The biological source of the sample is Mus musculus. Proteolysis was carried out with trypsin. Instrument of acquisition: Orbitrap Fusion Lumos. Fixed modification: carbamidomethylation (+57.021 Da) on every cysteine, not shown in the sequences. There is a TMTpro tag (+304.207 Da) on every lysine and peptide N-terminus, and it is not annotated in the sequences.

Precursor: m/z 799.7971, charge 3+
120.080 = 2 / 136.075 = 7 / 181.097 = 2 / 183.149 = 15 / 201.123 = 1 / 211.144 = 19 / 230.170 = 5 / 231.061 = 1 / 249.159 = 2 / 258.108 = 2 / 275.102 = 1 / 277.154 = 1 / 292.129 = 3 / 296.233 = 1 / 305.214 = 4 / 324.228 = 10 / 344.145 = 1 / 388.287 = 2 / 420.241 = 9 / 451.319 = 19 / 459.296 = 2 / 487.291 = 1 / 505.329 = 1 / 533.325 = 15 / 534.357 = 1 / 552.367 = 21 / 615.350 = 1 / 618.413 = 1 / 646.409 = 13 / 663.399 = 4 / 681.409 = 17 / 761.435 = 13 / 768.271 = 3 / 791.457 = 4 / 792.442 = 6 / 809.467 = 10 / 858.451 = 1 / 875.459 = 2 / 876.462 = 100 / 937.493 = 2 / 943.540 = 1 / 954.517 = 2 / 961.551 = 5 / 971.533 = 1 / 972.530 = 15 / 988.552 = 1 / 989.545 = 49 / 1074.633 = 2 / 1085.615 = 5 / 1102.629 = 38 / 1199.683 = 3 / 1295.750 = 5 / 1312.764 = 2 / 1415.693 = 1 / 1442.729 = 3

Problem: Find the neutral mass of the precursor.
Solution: It comes to 2396.369 Da, via (m/z − 1.00728) × 3.

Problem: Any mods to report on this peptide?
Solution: No modifications to list.

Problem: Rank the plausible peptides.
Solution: DLLDDILPLLYQETK [almost certain, 99%]

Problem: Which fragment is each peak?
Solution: imm(Y) 136.075, internal LP-CO 183.149, internal LP 211.144, internal DD 231.061, internal LY-CO 249.159, internal QE 258.108, internal LY 277.154, internal YQ 292.129, whole tag 305.214, internal ILP 324.228, internal LDD 344.145, b(1) 420.241, y(1) 451.319, internal PLLY 487.291, a(2) 505.329, b(2) 533.325, y(2)-H2O 534.357, y(2) 552.367, internal PLLYQ 615.350, a(3) 618.413, b(3) 646.409, y(3)-H2O 663.399, y(3) 681.409, b(4) 761.435, y(4)-H2O 791.457, y(4)-NH3 792.442, y(4) 809.467, b(5)-H2O 858.451, b(5) 876.462, y(5)-H2O 954.517, a(6) 961.551, b(6)-H2O 971.533, y(5) 972.530, b(6) 989.545, a(7) 1074.633, y(6) 1085.615, b(7) 1102.629, b(8) 1199.683, y(8) 1295.750, b(9) 1312.764

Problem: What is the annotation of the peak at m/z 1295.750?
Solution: Peak at m/z 1295.750, assigned y(8): the last 8 residues (PLLYQETK), charge 1+.